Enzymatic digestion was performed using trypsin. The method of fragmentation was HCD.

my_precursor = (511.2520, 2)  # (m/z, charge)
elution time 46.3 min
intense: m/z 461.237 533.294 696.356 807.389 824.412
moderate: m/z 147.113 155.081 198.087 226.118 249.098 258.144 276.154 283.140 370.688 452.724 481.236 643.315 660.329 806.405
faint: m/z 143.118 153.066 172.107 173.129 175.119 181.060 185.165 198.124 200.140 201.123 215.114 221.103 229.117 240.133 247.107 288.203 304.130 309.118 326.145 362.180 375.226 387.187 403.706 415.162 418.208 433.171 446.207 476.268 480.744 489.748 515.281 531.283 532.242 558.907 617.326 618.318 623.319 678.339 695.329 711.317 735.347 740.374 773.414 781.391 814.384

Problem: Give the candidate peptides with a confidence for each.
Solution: [+43.0058]-GPQYGTVEK
Conf.: high

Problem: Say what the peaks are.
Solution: 147.11 -> y1, 173.13 -> int. TV-CO, 198.09 -> b2, 198.12 -> int. PQ-CO, 201.12 -> int. TV, 226.12 -> int. PQ, 229.12 -> int. VE, 258.14 -> y2-H2O, 276.15 -> y2, 309.12 -> b3-NH3, 326.15 -> b3, 375.23 -> y3, 387.19 -> int. GTVE, 403.71 -> y7-H2O++, 452.72 -> y8-NH3++, 461.24 -> y8++, 476.27 -> y4, 515.28 -> y5-H2O, 533.29 -> y5, 678.34 -> y6-H2O, 696.36 -> y6, 806.41 -> y7-H2O, 807.39 -> y7-NH3, 824.41 -> y7

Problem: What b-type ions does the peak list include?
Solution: b2 and b3.

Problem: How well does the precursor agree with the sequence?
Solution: m/z calculated: 511.2511. Resulting error: +1.8 ppm.

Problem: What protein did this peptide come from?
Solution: Protein kinase C and casein kinase substrate in neurons protein 2 (PACSIN2, Q9UNF0), residues 73 to 81.

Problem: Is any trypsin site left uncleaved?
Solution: Missed cleavages: none.